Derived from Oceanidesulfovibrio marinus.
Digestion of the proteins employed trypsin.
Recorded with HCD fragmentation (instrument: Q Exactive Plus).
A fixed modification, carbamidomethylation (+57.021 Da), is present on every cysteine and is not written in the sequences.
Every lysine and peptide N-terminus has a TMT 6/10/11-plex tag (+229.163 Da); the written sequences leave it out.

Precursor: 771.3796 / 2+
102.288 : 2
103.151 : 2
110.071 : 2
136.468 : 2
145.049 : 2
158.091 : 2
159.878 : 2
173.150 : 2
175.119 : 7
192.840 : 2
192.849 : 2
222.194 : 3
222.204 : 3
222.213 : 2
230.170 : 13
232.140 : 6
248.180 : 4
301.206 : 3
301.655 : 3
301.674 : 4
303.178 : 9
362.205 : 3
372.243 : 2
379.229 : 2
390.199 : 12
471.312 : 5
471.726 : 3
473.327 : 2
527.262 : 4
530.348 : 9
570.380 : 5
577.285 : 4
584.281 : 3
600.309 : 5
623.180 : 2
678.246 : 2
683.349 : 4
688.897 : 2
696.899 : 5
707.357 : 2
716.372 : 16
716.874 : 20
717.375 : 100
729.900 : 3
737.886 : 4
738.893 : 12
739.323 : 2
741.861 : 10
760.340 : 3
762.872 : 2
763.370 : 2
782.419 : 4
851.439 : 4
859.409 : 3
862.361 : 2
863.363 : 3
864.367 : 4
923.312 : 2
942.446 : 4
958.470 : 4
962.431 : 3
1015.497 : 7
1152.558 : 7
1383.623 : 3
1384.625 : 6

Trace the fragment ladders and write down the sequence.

The uncharged mass of the precursor at m/z 771.3796 (2+) is 1540.745 Da.

y series from the C-terminal end, starting value H2O + H+ (19.018):
y1 175.119: +156.101 = R
y2 232.140: +57.021 = G
y3 303.178: +71.038 = A
y ion 600.309: +297.131 = unidentified residues
y ion 760.340: +160.031 = C(+57.02)
y ion 859.409: +99.069 = V
y ion 958.470: +99.061 = V
y ion 1015.497: +57.027 = G
y ion 1152.558: +137.061 = H
From the last y ion up to MH+: 389.19 = C(+57.02) with the terminal +229.16

Beginning at a proton (1.007), read the b ions from the N-terminus:
b1 390.199: +389.192 = C(+57.02) with the terminal +229.16
b2 527.262: +137.063 = H
b3 584.281: +57.019 = G
b4 683.349: +99.068 = V
b5 782.419: +99.070 = V
b6 942.446: +160.027 = C(+57.02)

Reading, N- to C-terminus: CHGVVC(297.131 Da)AGR (unresolved stretches are given as masses).

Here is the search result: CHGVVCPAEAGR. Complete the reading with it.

Gap 297.131 -> PAE (297.132)
Peptide mass: 1540.744 Da (calculated).

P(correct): 0.99
Assigned peaks:
m/z 110.071: imm. H
m/z 158.091: y1-NH3
m/z 175.119: y1
m/z 230.170: whole tag
m/z 232.140: y2
m/z 303.178: y3
m/z 362.205: a1
m/z 390.199: b1
m/z 471.726: b6(2+)
m/z 527.262: b2
m/z 584.281: b3
m/z 600.309: y6
m/z 683.349: b4
m/z 760.340: y7
m/z 762.872: parent-NH3(2+)
m/z 763.370: parent-NH3(2+) M+1
m/z 782.419: b5
m/z 859.409: y8
m/z 942.446: b6
m/z 958.470: y9
m/z 1015.497: y10
m/z 1152.558: y11